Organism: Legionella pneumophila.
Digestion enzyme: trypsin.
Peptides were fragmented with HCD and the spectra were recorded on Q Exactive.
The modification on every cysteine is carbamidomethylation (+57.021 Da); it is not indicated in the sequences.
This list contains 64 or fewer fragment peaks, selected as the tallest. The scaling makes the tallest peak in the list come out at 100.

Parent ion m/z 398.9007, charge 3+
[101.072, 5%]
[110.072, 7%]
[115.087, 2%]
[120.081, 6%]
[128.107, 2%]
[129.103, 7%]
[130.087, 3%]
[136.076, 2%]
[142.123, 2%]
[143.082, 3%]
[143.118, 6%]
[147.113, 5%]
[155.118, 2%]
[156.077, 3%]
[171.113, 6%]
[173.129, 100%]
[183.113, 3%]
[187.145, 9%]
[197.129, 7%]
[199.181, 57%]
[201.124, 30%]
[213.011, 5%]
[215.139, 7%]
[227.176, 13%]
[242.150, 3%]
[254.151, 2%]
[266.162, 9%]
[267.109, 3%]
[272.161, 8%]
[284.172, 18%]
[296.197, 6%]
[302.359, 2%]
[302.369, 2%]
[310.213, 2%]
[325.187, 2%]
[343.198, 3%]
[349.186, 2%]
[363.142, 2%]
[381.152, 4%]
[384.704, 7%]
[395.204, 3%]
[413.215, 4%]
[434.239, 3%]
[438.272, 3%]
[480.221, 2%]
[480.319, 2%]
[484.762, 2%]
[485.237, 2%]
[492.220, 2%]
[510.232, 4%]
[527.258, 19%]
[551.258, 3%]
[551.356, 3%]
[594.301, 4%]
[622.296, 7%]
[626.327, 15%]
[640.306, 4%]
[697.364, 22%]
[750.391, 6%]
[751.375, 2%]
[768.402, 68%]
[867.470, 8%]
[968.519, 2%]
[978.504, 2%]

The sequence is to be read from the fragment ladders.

The precursor at m/z 398.9007 with charge 3+ has a neutral mass of 1193.680 Da.

y series, C-terminal residue first, counted from water plus a proton (19.018):
y1 147.113: +128.095 = K
y2 284.172: +137.059 = H
y3 413.215: +129.043 = E
y4 527.258: +114.043 = N
y5 626.327: +99.069 = V
y6 697.364: +71.037 = A
y7 768.402: +71.038 = A
y8 867.470: +99.068 = V
y9 968.519: +101.049 = T
Between the last y ion and the whole peptide (MH+): 226.17 = possibly L/I + L/I

What the steps support is (226.17 Da)TVAAVNEHK; they leave the rest open.

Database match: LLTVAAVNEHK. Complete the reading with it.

The gap of 226.17 is LL, calculated 226.168.
Total: 1193.677 Da calculated, 1193.680 Da from the precursor.

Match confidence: firm, 99%
Fragment ions:
147.113  y1+ +K
284.172  y2+ +H
413.215  y3+ +E
527.258  y4+ +N
626.327  y5+ +V
697.364  y6+ +A
349.186  y6++
768.402  y7+ +A
384.704  y7++
867.470  y8+ +V
434.239  y8++
968.519  y9+ +T
484.762  y9++
227.176  b2+ +LL
129.103  y1-H2O+
130.087  y1-NH3+
266.162  y2-H2O+
395.204  y3-H2O+
510.232  y4-NH3+
750.391  y7-H2O+
751.375  y7-NH3+
310.213  b3-H2O+
480.319  b5-H2O+
551.356  b6-H2O+
199.181  a2+
115.087  int. AA-CO
143.082  int. AA
143.118  int. VA-CO
171.113  int. VA
173.129  int. TV-CO
183.113  int. TV-H2O
187.145  int. LT-CO
197.129  int. LT-H2O
201.124  int. TV
215.139  int. LT
242.150  int. VAA
254.151  int. TVA-H2O
267.109  int. EH
272.161  int. TVA
343.198  int. TVAA
363.142  int. NEH-H2O
381.152  int. NEH
480.221  int. VNEH
110.072  imm H